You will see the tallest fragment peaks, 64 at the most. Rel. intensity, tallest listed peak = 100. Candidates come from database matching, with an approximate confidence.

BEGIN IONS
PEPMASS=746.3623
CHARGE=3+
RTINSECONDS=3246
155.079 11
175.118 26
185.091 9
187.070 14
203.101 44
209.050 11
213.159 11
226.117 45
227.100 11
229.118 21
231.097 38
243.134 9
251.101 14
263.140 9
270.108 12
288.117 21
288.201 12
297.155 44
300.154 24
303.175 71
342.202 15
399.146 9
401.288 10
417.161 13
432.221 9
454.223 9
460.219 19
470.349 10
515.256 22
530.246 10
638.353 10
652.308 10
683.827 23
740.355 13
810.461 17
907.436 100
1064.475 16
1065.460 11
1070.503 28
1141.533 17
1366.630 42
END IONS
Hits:
1. TEGEIVEIPQAYPASHPDQR, probability 0.99
Chemical formula: C97H149N27O34 | Matched intensity: 82% | Backbone bonds with an ion: 12 of 19 | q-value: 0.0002 | Protein match: Trigger factor (tig, A0A0K2G6S9) | Position in protein: 217-236 | Species: Nitrospira moscoviensis | Precursor neutral mass: 2236.065 Da | Stretches of unproven order: T1-E2, V6-I8, P9-Q10, P13-S15, P17-D18
What each peak is: 175.118: y1, 187.070: internal EG, 203.101: a2, 213.159: internal IV, 226.117: internal PQ, 229.118: internal VE, 231.097: b2, 243.134: internal EI, 270.108: b3-H2O, 288.117: b3, 297.155: internal PQA, 300.154: internal GEI, 303.175: y2, 342.202: internal EIV, 399.146: b4-H2O, 417.161: b4, 454.223: y8(2+), 460.219: internal PQAY, 515.256: y4, 530.246: b5, 652.308: y5, 683.827: y12(2+), 740.355: prec-H2O(3+), 907.436: y8, 1070.503: y9, 1141.533: y10, 1366.630: y12

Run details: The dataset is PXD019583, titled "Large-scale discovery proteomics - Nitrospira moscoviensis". The sample originates from Nitrospira moscoviensis. Recorded for this sample: run type: fraction series; strain: M-1; genome: NZ_CP011801.1; material: cells; medium: NOB mineral salts medium with nitrite; setting: membrane bioreactor, steady state; extract: soluble protein fraction, high pH reversed-phase fractionated; fraction: high pH fraction 3. The digestion used trypsin. The data come from Q Exactive.